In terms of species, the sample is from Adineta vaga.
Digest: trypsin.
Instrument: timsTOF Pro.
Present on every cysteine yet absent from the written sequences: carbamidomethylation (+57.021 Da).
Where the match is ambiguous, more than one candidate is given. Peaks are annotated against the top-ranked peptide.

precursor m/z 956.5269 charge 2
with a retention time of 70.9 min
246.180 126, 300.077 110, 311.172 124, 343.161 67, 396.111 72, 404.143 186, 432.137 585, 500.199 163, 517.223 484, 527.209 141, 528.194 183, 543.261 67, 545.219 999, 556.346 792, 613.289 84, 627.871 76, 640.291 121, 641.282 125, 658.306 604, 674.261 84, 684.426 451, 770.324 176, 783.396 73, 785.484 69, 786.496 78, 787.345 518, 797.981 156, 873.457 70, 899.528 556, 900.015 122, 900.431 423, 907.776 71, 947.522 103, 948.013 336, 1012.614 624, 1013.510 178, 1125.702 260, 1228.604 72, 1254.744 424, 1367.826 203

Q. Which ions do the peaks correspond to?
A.
  246.180 y2
  556.346 y5
  785.484 y7
  899.528 y8
  1012.614 y9
  1125.702 y10
  1254.744 y11
  627.871 y11++
  1367.826 y12
  684.426 y12++
  797.981 y14++
  432.137 b4
  545.219 b5
  658.306 b6
  787.345 b7
  900.431 b8
  1013.510 b9
  1228.604 b11
  300.077 b3-H2O
  527.209 b5-H2O
  528.194 b5-NH3
  640.291 b6-H2O
  641.282 b6-NH3
  770.324 b7-NH3
  404.143 a4
  517.223 a5
  947.522 parent-H2O++
  948.013 parent-NH3++
  311.172 int. PNV
  343.161 int. DNI

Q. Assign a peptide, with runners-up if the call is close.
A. DSDNIIELLNTKPNVVK
Reliability: very high